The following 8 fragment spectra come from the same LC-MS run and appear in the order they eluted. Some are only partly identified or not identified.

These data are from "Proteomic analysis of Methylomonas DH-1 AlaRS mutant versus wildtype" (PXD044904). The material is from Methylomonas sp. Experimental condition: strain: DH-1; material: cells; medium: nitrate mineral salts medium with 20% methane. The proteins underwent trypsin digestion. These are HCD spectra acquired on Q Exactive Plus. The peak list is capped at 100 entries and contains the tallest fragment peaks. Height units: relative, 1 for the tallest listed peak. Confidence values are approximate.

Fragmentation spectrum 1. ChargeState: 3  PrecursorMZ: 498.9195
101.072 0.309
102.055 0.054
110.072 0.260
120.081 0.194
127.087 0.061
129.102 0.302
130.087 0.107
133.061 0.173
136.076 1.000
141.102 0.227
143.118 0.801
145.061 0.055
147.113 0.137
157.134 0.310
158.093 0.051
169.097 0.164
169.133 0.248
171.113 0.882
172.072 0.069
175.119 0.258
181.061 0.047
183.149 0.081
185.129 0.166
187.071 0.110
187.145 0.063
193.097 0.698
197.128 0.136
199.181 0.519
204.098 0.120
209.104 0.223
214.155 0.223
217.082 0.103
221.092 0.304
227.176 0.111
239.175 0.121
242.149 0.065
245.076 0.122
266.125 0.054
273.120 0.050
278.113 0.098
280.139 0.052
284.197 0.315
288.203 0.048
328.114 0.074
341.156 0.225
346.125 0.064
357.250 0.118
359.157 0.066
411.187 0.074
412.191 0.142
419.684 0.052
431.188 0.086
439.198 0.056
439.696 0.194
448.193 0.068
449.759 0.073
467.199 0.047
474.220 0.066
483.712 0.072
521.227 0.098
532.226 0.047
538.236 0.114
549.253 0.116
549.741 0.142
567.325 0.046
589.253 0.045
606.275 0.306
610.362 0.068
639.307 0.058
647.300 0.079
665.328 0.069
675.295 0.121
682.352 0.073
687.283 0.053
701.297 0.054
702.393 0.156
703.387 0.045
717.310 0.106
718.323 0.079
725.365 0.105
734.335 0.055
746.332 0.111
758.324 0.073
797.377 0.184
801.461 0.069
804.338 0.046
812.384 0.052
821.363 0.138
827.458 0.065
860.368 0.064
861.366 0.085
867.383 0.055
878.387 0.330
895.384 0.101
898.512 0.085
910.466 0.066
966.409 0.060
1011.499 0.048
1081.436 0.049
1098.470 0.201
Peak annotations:
m/z 133.061: y1
m/z 204.098: y2
m/z 341.156: y3
m/z 412.191: y4
m/z 549.253: y5
m/z 606.275: y6
m/z 734.335: y7
m/z 821.363: y8
m/z 411.187: y8++
m/z 878.387: y9
m/z 439.696: y9++
m/z 521.227: y10++
m/z 1098.470: y11
m/z 549.741: y11++
m/z 171.113: b2
m/z 284.197: b3
m/z 187.071: y2-NH3
m/z 532.226: y5-NH3
m/z 589.253: y6-NH3
m/z 717.310: y7-NH3
m/z 359.157: y7-NH3++
m/z 804.338: y8-NH3
m/z 860.368: y9-H2O
m/z 861.366: y9-NH3
m/z 431.188: y9-NH3++
m/z 1081.436: y11-NH3
m/z 143.118: a2
m/z 145.061: internal GS
m/z 157.134: internal AI-CO
m/z 185.129: internal AI
m/z 193.097: internal GY-CO
m/z 199.181: internal II-CO
m/z 209.104: internal HA
m/z 221.092: internal GY
m/z 227.176: internal II
m/z 266.125: internal GHA
m/z 273.120: internal GSQ
m/z 278.113: internal GYG
m/z 280.139: internal AHA
m/z 101.072: imm(Q)
m/z 110.072: imm(H)
m/z 136.076: imm(Y)
Candidates, best first:
* VAIIGYGSQGHAHAN: very strong
Share of listed intensity explained: 62% | Bonds covered: 13 of 14 | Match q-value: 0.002 | Precursor neutral mass: 1493.737 Da

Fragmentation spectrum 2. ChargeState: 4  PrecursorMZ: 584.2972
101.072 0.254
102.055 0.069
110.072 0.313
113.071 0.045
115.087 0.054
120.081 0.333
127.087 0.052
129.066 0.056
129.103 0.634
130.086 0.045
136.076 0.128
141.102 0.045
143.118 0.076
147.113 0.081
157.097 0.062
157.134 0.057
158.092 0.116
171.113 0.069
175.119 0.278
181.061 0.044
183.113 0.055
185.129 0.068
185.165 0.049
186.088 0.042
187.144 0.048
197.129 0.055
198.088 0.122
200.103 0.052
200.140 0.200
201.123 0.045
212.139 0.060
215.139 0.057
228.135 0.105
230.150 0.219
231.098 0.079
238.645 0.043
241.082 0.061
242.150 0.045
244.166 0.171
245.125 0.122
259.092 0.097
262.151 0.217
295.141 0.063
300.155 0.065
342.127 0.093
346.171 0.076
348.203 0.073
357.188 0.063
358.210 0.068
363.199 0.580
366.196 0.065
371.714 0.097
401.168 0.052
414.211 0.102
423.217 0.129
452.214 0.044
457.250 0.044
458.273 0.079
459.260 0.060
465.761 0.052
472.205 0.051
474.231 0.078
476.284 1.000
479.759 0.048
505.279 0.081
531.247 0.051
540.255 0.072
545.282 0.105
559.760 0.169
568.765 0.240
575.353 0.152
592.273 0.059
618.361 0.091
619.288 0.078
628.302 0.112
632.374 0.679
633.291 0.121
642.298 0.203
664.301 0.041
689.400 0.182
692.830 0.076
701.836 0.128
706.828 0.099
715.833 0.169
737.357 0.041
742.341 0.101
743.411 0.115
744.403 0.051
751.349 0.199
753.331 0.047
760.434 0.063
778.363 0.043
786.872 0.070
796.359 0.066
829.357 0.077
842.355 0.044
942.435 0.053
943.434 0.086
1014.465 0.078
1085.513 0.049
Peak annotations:
m/z 175.119: y1
m/z 262.151: y2
m/z 363.199: y3
m/z 476.284: y4
m/z 238.645: y4++
m/z 575.353: y5
m/z 632.374: y6
m/z 760.434: y7
m/z 259.092: b2
m/z 829.357: b7
m/z 942.435: b8
m/z 540.255: b9++
m/z 568.765: b10++
m/z 642.298: b11++
m/z 715.833: b12++
m/z 751.349: b13++
m/z 786.872: b14++
m/z 158.092: y1-NH3
m/z 245.125: y2-NH3
m/z 346.171: y3-NH3
m/z 458.273: y4-H2O
m/z 459.260: y4-NH3
m/z 743.411: y7-NH3
m/z 371.714: y7-H2O++
m/z 241.082: b2-H2O
m/z 342.127: b3-H2O
m/z 531.247: b9-H2O++
m/z 559.760: b10-H2O++
m/z 633.291: b11-H2O++
m/z 706.828: b12-H2O++
m/z 742.341: b13-H2O++
m/z 778.363: b14-NH3++
m/z 102.055: a1
m/z 231.098: a2
m/z 129.103: internal GV-CO
m/z 157.097: internal GV
m/z 186.088: internal QG
m/z 187.144: internal LT-CO
m/z 197.129: internal LT-H2O
m/z 200.103: internal AQ
m/z 212.139: internal TK-H2O
m/z 215.139: internal LT
m/z 230.150: internal TK
m/z 592.273: internal PEDIH
m/z 101.072: imm(Q)
m/z 110.072: imm(H)
m/z 120.081: imm(F)
m/z 943.434: b8 isotope
Candidates, best first:
* EETKPEDIHGFFAAQGVLTSR with an M+2 precursor: very strong
Share of listed intensity explained: 67% | Bonds covered: 15 of 20 | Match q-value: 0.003 | Precursor neutral mass: 2333.160 Da (M+2 peak)

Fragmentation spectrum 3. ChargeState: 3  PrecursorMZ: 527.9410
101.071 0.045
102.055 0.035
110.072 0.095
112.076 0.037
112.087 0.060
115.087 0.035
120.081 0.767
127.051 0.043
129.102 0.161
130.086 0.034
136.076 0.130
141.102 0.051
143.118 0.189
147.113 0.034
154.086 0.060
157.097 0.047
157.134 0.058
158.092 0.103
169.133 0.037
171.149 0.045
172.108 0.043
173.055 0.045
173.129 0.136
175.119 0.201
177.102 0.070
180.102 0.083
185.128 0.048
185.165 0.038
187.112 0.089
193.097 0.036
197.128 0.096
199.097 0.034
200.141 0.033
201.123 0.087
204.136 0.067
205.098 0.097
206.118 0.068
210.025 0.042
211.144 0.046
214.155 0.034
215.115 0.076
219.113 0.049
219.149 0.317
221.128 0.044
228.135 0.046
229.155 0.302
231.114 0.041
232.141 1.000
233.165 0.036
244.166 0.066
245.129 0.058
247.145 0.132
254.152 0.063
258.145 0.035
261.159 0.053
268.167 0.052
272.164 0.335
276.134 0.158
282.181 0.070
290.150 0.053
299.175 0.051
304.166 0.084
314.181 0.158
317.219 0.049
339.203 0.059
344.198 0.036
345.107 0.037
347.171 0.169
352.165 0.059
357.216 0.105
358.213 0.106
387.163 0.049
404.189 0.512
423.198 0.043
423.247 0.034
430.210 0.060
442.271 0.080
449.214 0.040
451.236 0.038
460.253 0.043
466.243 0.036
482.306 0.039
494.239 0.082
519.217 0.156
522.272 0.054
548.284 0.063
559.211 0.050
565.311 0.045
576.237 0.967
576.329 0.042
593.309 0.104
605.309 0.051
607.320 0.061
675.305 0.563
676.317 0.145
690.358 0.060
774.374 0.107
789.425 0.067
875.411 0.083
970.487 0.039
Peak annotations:
m/z 175.119: y1
m/z 232.141: y2
m/z 347.171: y3
m/z 404.189: y4
m/z 519.217: y5
m/z 576.237: y6
m/z 675.305: y7
m/z 774.374: y8
m/z 247.145: b2
m/z 304.166: b3
m/z 451.236: b4
m/z 522.272: b5
m/z 593.309: b6
m/z 158.092: y1-NH3
m/z 215.115: y2-NH3
m/z 387.163: y4-NH3
m/z 559.211: y6-NH3
m/z 970.487: y10-H2O
m/z 789.425: b8-H2O
m/z 219.149: a2
m/z 565.311: a6
m/z 129.102: internal VG-CO
m/z 157.097: internal VG
m/z 157.134: internal AL-CO
m/z 173.055: internal GD
m/z 173.129: internal TV-CO
m/z 177.102: internal FG-CO
m/z 185.128: internal AL
m/z 201.123: internal TV
m/z 205.098: internal FG
m/z 219.113: internal FA
m/z 276.134: internal GFA
m/z 290.150: internal FAA
m/z 345.107: internal GDGD
m/z 352.165: internal FGF
m/z 357.216: internal AALT
m/z 112.087: imm(R-NH3)
m/z 120.081: imm(F)
Candidates, best first:
* VFGFAALTVVGDGDGR with an M+1 precursor: very strong
Share of listed intensity explained: 62% | Bonds covered: 13 of 15 | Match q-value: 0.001 | Precursor neutral mass: 1580.801 Da (M+1 peak)

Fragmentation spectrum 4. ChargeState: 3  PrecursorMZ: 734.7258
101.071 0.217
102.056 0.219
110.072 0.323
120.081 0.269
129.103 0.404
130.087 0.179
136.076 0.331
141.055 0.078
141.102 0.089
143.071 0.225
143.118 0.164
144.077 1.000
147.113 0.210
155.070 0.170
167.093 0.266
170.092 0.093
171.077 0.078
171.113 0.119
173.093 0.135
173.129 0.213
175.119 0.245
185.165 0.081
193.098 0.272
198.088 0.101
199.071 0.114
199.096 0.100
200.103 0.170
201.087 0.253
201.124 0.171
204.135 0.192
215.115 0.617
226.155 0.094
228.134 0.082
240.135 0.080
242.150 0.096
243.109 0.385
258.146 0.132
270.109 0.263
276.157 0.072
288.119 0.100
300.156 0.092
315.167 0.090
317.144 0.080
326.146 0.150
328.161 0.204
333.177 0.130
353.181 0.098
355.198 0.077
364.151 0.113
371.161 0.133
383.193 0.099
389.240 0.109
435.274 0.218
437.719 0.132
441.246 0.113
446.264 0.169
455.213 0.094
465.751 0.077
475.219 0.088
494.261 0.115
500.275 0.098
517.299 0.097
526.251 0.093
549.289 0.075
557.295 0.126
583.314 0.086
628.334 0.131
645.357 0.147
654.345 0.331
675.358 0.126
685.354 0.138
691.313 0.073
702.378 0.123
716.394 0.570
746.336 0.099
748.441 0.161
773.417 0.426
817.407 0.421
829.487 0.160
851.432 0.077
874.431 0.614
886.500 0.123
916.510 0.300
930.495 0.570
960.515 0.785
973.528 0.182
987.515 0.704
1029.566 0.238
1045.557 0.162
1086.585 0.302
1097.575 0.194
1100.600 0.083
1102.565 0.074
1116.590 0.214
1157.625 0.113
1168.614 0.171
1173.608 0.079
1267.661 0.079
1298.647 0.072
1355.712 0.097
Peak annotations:
m/z 147.113: y1
m/z 276.157: y2
m/z 389.240: y3
m/z 517.299: y4
m/z 645.357: y5
m/z 716.394: y6
m/z 916.510: y8
m/z 1102.565: y9
m/z 1173.608: y10
m/z 226.155: b2
m/z 355.198: b3
m/z 583.314: b5
m/z 654.345: b6
m/z 817.407: b7
m/z 930.495: b8
m/z 465.751: b8++
m/z 1029.566: b9
m/z 1100.600: b10
m/z 129.103: y1-H2O
m/z 130.087: y1-NH3
m/z 258.146: y2-H2O
m/z 500.275: y4-NH3
m/z 628.334: y5-NH3
m/z 300.156: internal LDA
m/z 328.161: internal AQQ
m/z 441.246: internal IAQQ
m/z 455.213: internal PELD
m/z 526.251: internal PELDA
m/z 101.071: imm(Q)
m/z 102.056: imm(E)
m/z 136.076: imm(Y)
Candidates, best first:
* KPELDAYLVAE[Carbamidomethyl]SIAQQLEK: very weak
* KPELDAYLVAESIAQQLE[Carbamidomethyl]K: very weak
The fragments leave the site open.
Precursor neutral mass: 2201.156 Da

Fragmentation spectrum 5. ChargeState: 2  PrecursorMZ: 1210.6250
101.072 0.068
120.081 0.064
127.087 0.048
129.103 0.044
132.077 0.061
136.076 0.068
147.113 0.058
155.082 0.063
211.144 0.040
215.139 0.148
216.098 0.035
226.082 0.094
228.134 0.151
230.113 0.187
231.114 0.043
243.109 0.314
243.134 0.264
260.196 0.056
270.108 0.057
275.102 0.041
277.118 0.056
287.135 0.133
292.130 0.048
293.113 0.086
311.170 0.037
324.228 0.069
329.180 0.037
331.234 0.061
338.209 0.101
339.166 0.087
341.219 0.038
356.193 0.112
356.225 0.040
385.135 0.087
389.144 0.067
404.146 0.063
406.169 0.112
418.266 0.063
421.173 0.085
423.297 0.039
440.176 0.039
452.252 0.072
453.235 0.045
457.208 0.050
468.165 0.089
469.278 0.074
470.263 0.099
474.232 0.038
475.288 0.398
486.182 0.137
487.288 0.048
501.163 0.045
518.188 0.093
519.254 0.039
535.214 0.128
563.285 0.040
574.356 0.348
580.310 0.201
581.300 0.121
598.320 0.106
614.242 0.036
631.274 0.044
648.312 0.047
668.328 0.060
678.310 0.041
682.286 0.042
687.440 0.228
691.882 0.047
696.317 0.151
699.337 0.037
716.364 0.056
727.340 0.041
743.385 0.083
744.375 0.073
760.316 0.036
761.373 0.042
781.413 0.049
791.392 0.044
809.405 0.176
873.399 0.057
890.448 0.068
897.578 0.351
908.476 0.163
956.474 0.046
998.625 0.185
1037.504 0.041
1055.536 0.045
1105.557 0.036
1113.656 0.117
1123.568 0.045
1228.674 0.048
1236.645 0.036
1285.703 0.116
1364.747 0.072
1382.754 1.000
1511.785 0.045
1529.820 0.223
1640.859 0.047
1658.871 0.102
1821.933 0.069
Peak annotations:
m/z 147.113: y1
m/z 260.196: y2
m/z 331.234: y3
m/z 418.266: y4
m/z 475.288: y5
m/z 574.356: y6
m/z 687.440: y7
m/z 897.578: y9
m/z 998.625: y10
m/z 1113.656: y11
m/z 1228.674: y12
m/z 1285.703: y13
m/z 1382.754: y14
m/z 691.882: y14++
m/z 1529.820: y15
m/z 1658.871: y16
m/z 1821.933: y17
m/z 243.134: b2
m/z 470.263: b4
m/z 598.320: b5
m/z 1037.504: b8
m/z 129.103: y1-H2O
m/z 1364.747: y14-H2O
m/z 1640.859: y16-H2O
m/z 338.209: b3-H2O
m/z 452.252: b4-H2O
m/z 453.235: b4-NH3
m/z 580.310: b5-H2O
m/z 581.300: b5-NH3
m/z 873.399: b7-NH3
m/z 215.139: a2
m/z 127.087: internal PG-CO
m/z 155.082: internal PG
m/z 211.144: internal PI
m/z 216.098: internal GSA
m/z 228.134: internal LN
m/z 243.109: internal NQ
m/z 270.108: internal PGD
m/z 275.102: internal YE-H2O
m/z 277.118: internal EF
m/z 292.130: internal QY
m/z 293.113: internal YE
m/z 324.228: internal PII
m/z 329.180: internal GSAL
m/z 341.219: internal LLN
m/z 356.193: internal LNQ
m/z 385.135: internal PGDD
m/z 421.173: internal QYE
m/z 423.297: internal PIIV
m/z 469.278: internal LLNQ
m/z 486.182: internal PGDDT
m/z 519.254: internal LNQY
m/z 535.214: internal NQYE
m/z 101.072: imm(Q)
m/z 120.081: imm(F)
m/z 136.076: imm(Y)
Candidates, best first:
* ELLNQYEFPGDDTPIIVGSALK with an M+1 precursor: very strong
Share of listed intensity explained: 70% | Bonds covered: 18 of 21 | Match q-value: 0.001 | Precursor neutral mass: 2419.235 Da (M+1 peak)

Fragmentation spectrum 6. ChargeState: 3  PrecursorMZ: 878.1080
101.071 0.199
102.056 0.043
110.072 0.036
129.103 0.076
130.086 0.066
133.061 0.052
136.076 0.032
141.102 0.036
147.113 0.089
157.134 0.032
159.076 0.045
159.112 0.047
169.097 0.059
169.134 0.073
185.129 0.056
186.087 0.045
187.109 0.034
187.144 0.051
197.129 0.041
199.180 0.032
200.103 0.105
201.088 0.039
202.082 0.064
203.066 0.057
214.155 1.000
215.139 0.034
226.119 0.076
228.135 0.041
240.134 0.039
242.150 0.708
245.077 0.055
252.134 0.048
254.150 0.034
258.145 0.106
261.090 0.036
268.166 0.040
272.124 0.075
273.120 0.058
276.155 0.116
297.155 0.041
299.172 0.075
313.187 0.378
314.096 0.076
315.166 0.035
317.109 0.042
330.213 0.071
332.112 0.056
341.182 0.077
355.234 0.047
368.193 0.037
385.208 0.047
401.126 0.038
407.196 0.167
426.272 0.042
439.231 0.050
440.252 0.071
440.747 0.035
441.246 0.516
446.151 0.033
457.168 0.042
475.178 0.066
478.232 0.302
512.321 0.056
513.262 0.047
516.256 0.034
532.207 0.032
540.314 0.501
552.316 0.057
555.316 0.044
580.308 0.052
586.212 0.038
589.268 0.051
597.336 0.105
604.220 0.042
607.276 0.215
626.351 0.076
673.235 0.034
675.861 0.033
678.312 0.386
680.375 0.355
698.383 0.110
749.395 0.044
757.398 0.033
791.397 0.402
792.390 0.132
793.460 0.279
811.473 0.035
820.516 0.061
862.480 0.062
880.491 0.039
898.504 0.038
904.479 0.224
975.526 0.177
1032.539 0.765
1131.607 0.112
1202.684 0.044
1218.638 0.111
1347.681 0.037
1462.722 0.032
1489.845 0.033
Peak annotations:
m/z 147.113: y1
m/z 276.155: y2
m/z 407.196: y3
m/z 478.232: y4
m/z 607.276: y5
m/z 678.312: y6
m/z 791.397: y7
m/z 904.479: y8
m/z 975.526: y9
m/z 1032.539: y10
m/z 1131.607: y11
m/z 1218.638: y12
m/z 1347.681: y13
m/z 1462.722: y14
m/z 242.150: b2
m/z 313.187: b3
m/z 441.246: b4
m/z 540.314: b5
m/z 597.336: b6
m/z 698.383: b7
m/z 811.473: b8
m/z 898.504: b9
m/z 129.103: y1-H2O
m/z 130.086: y1-NH3
m/z 258.145: y2-H2O
m/z 589.268: y5-H2O
m/z 580.308: b6-NH3
m/z 680.375: b7-H2O
m/z 793.460: b8-H2O
m/z 880.491: b9-H2O
m/z 101.071: a1
m/z 214.155: a2
m/z 512.321: a5
m/z 157.134: internal IA-CO
m/z 159.076: internal GT
m/z 159.112: internal SV-CO
m/z 169.097: internal SV-H2O
m/z 185.129: internal IA
m/z 186.087: internal AN
m/z 187.109: internal SV
m/z 187.144: internal TI-CO
m/z 197.129: internal TI-H2O
m/z 200.103: internal AQ
m/z 201.088: internal AE
m/z 202.082: internal NS
m/z 203.066: internal SD
m/z 215.139: internal TI
m/z 228.135: internal QV
m/z 245.077: internal DE
m/z 261.090: internal ME
m/z 272.124: internal AEA
m/z 273.120: internal SAN
m/z 299.172: internal AQV
m/z 314.096: internal SDE-H2O
m/z 315.166: internal SVGA
m/z 317.109: internal NSD
m/z 332.112: internal SDE
m/z 355.234: internal GAII
m/z 385.208: internal IAEA
m/z 446.151: internal NSDE
m/z 102.056: imm(E)
Candidates, best first:
* [Carbamidomethyl]-AIAQVGTISANSDESVGAIIAEAMEK: moderate
Precursor neutral mass: 2631.302 Da

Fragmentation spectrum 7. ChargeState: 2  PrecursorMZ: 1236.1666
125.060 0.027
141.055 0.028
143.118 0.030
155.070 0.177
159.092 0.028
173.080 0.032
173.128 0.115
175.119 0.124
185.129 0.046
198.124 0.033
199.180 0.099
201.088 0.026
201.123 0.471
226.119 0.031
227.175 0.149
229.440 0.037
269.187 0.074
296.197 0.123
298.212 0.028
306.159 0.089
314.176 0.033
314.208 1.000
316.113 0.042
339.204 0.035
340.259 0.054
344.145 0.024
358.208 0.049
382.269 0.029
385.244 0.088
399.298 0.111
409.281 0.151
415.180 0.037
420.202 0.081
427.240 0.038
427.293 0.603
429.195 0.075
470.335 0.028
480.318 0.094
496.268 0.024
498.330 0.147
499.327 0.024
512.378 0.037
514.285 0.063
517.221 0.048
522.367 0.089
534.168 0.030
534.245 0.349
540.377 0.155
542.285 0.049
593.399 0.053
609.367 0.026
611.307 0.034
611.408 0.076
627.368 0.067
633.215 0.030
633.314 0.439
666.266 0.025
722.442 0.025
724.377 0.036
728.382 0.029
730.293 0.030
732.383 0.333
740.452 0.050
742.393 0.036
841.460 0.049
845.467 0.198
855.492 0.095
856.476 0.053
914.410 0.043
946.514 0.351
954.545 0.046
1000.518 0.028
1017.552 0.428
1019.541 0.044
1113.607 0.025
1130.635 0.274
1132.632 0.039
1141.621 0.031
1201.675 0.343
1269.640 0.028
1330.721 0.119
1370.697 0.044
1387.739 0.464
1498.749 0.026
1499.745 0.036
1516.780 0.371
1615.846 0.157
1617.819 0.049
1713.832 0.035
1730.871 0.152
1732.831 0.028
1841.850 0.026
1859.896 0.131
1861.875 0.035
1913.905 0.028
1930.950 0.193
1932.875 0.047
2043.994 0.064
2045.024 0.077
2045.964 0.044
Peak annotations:
m/z 175.119: y1
m/z 306.159: y2
m/z 420.202: y3
m/z 534.245: y4
m/z 633.314: y5
m/z 732.383: y6
m/z 845.467: y7
m/z 946.514: y8
m/z 1017.552: y9
m/z 1130.635: y10
m/z 1201.675: y11
m/z 1330.721: y12
m/z 1387.739: y13
m/z 1516.780: y14
m/z 1615.846: y15
m/z 1730.871: y16
m/z 1859.896: y17
m/z 1930.950: y18
m/z 201.123: b2
m/z 314.208: b3
m/z 427.293: b4
m/z 540.377: b5
m/z 611.408: b6
m/z 740.452: b7
m/z 855.492: b8
m/z 954.545: b9
m/z 517.221: y4-NH3
m/z 1000.518: y9-NH3
m/z 1113.607: y10-NH3
m/z 1370.697: y13-NH3
m/z 1499.745: y14-NH3
m/z 1713.832: y16-NH3
m/z 296.197: b3-H2O
m/z 409.281: b4-H2O
m/z 522.367: b5-H2O
m/z 593.399: b6-H2O
m/z 722.442: b7-H2O
m/z 173.128: a2
m/z 399.298: a4
m/z 512.378: a5
m/z 185.129: internal IA
m/z 199.180: internal LL-CO
m/z 201.088: internal AE
m/z 227.175: internal LL
m/z 298.212: internal IIA
m/z 316.113: internal AED
m/z 340.259: internal LLI
m/z 344.145: internal EDV
m/z 385.244: internal ATLV
m/z 415.180: internal AEDV
m/z 429.195: internal IAED
Candidates, best first:
* SLLIIAEDVEGEALATLVVNNMR with an M+1 precursor: very strong
Share of listed intensity explained: 80% | Bonds covered: 21 of 22 | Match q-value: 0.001 | Precursor neutral mass: 2470.319 Da (M+1 peak)

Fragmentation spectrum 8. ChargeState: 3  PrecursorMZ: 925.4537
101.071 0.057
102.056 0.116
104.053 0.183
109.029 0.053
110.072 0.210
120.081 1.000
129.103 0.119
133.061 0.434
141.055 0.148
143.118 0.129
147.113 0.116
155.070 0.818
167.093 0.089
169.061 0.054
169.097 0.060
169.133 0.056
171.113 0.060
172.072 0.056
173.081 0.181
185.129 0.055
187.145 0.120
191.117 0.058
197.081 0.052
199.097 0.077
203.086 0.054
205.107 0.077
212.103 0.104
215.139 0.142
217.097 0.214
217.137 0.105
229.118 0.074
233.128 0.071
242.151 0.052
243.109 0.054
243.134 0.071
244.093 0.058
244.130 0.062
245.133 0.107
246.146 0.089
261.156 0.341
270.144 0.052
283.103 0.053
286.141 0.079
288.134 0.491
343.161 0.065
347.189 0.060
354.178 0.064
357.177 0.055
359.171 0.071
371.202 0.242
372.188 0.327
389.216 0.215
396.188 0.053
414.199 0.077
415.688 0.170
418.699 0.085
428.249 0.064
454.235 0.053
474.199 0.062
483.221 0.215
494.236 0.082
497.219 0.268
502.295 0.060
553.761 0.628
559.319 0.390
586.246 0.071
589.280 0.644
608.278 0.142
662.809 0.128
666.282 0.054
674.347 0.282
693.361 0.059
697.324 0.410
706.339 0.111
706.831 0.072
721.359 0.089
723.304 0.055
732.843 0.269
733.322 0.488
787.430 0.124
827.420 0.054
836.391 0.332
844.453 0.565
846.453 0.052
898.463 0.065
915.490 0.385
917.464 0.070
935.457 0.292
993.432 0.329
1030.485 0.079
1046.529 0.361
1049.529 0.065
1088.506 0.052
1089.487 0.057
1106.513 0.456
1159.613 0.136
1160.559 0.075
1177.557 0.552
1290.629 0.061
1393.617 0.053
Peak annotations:
m/z 147.113: y1
m/z 261.156: y2
m/z 389.216: y3
m/z 502.295: y4
m/z 559.319: y5
m/z 674.347: y6
m/z 787.430: y7
m/z 844.453: y8
m/z 915.490: y9
m/z 1046.529: y10
m/z 1159.613: y11
m/z 733.322: b7
m/z 993.432: b9
m/z 1106.513: b10
m/z 1177.557: b11
m/z 129.103: y1-H2O
m/z 244.130: y2-NH3
m/z 371.202: y3-H2O
m/z 372.188: y3-NH3
m/z 827.420: y8-NH3
m/z 898.463: y9-NH3
m/z 1088.506: b10-H2O
m/z 1089.487: b10-NH3
m/z 217.137: a2
m/z 143.118: internal GL-CO
m/z 171.113: internal GL
m/z 185.129: internal LA
m/z 203.086: internal AM
m/z 212.103: internal NP
m/z 229.118: internal LD
m/z 242.151: internal IQ
m/z 243.109: internal QN
m/z 245.133: internal ML
m/z 286.141: internal GLD
m/z 343.161: internal GLDG
m/z 357.177: internal AGLD
m/z 414.199: internal DGIQ
m/z 586.246: internal PDSTAN
m/z 101.071: imm(Q)
m/z 104.053: imm(M)
m/z 120.081: imm(F)
Candidates, best first:
* FPDSTANPYLAFSAMLMAGLDGIQNK with an M+2 precursor: very strong
Share of listed intensity explained: 48% | Bonds covered: 15 of 25 | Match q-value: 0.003 | Precursor neutral mass: 2773.339 Da (M+2 peak)